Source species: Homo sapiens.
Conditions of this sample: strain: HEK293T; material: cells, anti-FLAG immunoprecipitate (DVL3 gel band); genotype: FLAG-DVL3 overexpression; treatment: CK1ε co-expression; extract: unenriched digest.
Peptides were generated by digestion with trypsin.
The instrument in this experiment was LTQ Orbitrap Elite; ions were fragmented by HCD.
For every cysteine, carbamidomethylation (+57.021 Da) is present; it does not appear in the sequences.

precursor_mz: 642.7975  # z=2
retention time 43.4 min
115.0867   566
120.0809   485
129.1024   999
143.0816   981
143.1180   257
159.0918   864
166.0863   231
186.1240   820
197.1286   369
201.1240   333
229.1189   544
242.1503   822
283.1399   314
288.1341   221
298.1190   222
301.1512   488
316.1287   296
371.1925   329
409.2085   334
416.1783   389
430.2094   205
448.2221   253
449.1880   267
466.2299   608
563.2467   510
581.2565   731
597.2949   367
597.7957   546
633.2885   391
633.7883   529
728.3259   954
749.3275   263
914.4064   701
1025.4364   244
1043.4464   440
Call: AAVEWFDGKDF
Confidence: 99%
Mods: none | Theoretical neutral mass: 1283.5823 Da | Precursor mass error: -1.4 ppm | Explained intensity: 78% | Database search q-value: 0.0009 | Species: Homo sapiens | Termini: one end was not made by the enzyme | Order not shown by the fragments: K9-D10
Assignments:
ion	m/z
y1 +F	166.0863
y3 +KD	409.2085
y4 +G	466.2299
y5 +D	581.2565
y6 +F	728.3259
y7 +W	914.4064
y8 +E	1043.4464
b2 +AA	143.0816
b3 +V	242.1503
b4 +E	371.1925
y4-H2O	448.2221
y5-H2O	563.2467
y7-NH3++	449.1880
y8-H2O	1025.4364
a2	115.0867
prec-H2O++	633.7883
int GK	186.1240
int VE-CO	201.1240
int VE	229.1189
int EW-CO	288.1341
int EW-H2O	298.1190
int DGK	301.1512
int EW	316.1287
int DGKD	416.1783
F immonium	120.0809
W immonium	159.0918